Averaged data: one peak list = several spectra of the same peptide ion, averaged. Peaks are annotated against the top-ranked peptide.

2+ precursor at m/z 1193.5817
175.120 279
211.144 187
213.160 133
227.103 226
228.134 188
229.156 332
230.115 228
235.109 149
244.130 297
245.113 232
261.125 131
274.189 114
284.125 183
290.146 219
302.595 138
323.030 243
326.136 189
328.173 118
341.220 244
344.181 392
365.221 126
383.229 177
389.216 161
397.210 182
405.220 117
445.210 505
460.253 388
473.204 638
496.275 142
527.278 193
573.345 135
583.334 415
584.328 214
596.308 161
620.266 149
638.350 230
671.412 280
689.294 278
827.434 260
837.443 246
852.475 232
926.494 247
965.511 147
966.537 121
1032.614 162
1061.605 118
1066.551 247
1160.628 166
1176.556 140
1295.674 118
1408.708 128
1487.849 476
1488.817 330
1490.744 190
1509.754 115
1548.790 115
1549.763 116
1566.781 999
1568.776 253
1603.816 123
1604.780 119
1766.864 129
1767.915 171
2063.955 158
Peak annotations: 175.120 [y1] | 290.146 [y2] | 389.216 [y3] | 460.253 [y4] | 573.345 [y5] | 837.443 [y7] | 965.511 [y8] | 1066.551 [y9] | 1408.708 [y12] | 1509.754 [y13] | 1566.781 [y14] | 326.136 [b3] | 473.204 [b4] | 620.266 [b5] | 1548.790 [y14-H2O] | 689.294 [b6-H2O] | 445.210 [a4] | 405.220 [internal-FSIG]
Top candidate: E[Glu->pyro-Glu]VDFFSIGTNDLTQYTLAVDR (99%)
Modifications: cyclisation to pyroglutamate on E1
Source protein: Phosphoenolpyruvate-protein phosphotransferase (ptsI, P08839)
Location: 445-465
Protein's organism: Escherichia coli

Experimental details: Derived from Escherichia coli. How were the ions fragmented? By HCD.